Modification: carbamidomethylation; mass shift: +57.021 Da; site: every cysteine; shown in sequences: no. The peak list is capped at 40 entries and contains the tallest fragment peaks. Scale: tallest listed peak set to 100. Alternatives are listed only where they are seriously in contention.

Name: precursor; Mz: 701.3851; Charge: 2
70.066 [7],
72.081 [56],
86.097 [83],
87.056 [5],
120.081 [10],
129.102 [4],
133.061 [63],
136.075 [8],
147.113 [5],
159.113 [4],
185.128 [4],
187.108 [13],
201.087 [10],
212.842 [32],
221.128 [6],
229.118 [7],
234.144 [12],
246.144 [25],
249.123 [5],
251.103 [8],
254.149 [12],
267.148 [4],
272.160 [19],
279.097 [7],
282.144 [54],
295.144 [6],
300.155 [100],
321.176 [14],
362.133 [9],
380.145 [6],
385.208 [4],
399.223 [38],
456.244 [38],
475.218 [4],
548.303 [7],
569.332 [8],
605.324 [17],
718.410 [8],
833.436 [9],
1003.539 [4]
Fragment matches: 147.11 y1, 234.14 y2, 321.18 y3, 548.30 y5, 605.32 y6, 718.41 y7, 833.44 y8, 1003.54 y10, 201.09 b2, 300.16 b3, 399.22 b4, 456.24 b5, 569.33 b6, 129.10 y1-H2O, 282.14 b3-H2O, 272.16 a3, 159.11 internal SV-CO, 187.11 internal SV, 229.12 internal ID, 385.21 internal VGID, 72.08 imm(V), 86.10 imm(L/I), 87.06 imm(N)
Leading candidate: [Acetyl]-ASVVGIDLGNLSSK
Confidence: very strong
PTMs: acetylation on the N-terminus | Precursor error: +3.2 ppm | Matched intensity: 71% | Bond coverage: 11 of 13 | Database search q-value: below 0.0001 | Protein's organism: Cryptococcus neoformans | Neutral mass: 1400.756 Da

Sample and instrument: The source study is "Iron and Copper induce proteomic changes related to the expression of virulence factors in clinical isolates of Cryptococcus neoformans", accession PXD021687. Species: Cryptococcus neoformans VNI. The study asks how combined iron and copper exposure changes the cytoplasmic proteome of two clinical isolates of Cryptococcus neoformans var. grubii VNI with high and low pathogenicity. Each isolate was grown in minimal medium with or without 50 µM iron plus 500 µM copper, in four biological replicates, and the conditions were compared by label-free quantitative proteomics. Sample conditions: strain: clinical isolate 2807 (VNI); material: cytoplasmic protein extract of yeast cells; medium: minimal medium. Proteolysis was carried out with trypsin. Spectra were acquired on Q Exactive HF.